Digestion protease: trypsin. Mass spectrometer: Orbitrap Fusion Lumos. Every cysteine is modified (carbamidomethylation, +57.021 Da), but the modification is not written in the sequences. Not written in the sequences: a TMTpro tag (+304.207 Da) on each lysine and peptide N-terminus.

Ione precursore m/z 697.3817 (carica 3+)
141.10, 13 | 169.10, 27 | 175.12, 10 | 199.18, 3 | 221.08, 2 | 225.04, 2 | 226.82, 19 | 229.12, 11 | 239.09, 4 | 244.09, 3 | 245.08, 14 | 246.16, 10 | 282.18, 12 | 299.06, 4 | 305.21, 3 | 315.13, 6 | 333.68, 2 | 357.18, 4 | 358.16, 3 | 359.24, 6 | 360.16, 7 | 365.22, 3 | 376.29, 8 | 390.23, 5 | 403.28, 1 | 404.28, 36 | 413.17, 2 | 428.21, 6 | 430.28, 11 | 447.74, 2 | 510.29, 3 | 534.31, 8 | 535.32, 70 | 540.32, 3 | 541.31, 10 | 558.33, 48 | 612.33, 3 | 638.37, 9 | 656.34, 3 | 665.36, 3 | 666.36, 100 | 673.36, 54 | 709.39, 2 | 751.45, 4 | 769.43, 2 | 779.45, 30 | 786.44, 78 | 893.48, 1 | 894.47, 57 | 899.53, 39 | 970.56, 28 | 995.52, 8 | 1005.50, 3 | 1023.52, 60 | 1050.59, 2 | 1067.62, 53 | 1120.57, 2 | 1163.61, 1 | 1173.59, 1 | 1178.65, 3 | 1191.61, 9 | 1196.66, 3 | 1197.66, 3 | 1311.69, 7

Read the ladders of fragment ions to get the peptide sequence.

The precursor appears at m/z 697.3817 with charge 3+; its neutral mass is 2089.123 Da.

y ladder, starting at 19.018 for water plus a proton, read from the C-terminus:
y1 175.12: +156.10 = R
y2 246.16: +71.04 = A
y3 359.24: +113.08 = L/I
y4 430.28: +71.04 = A
y5 558.33: +128.05 = Q
y6 673.36: +115.03 = D
y7 786.44: +113.08 = L/I
y8 899.53: +113.09 = L/I
y9 970.56: +71.03 = A
y10 1067.62: +97.06 = P
y11 1196.66: +129.04 = E
y12 1311.69: +115.03 = D
Last y -> MH+ (whole peptide): 778.44 = a gap that this step does not resolve

b ions read from the N-terminal end; the starting point is a proton (1.007):
b1 404.28: +403.27 = V with the terminal +304.21
b2 535.32: +131.04 = M
b3 666.36: +131.04 = M
b4 779.45: +113.09 = L/I
b5 894.47: +115.02 = D
b6 1023.52: +129.05 = E
b7 1120.57: +97.05 = P
b8 1191.61: +71.04 = A

Match: VMMIDEPAILDQAIAR, calculated mass 2089.124 Da. The mass differences alone cannot distinguish L from I.

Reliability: confident, 99%
Peak labels: 141.10 internal PA-CO; 169.10 internal PA; 175.12 y1; 229.12 internal ID; 244.09 internal DQ; 245.08 internal DE; 246.16 y2; 282.18 internal PAI; 305.21 intact tag; 315.13 internal DQA; 357.18 internal LDQ; 358.16 internal IDE; 359.24 y3; 360.16 internal MID; 376.29 a1; 404.28 b1; 413.17 internal DEPA; 428.21 internal LDQA; 430.28 y4; 510.29 internal PAILD; 534.31 y10++; 535.32 b2; 541.31 y5-NH3; 558.33 y5; 638.37 a3; 666.36 b3; 673.36 y6; 751.45 a4; 769.43 y7-NH3; 779.45 b4; 786.44 y7; 894.47 b5; 899.53 y8; 970.56 y9; 995.52 a6; 1005.50 b6-H2O; 1023.52 b6; 1050.59 y10-NH3; 1067.62 y10; 1120.57 b7; 1163.61 a8; 1173.59 b8-H2O; 1178.65 y11-H2O; 1191.61 b8; 1196.66 y11; 1197.66 y11 isotope; 1311.69 y12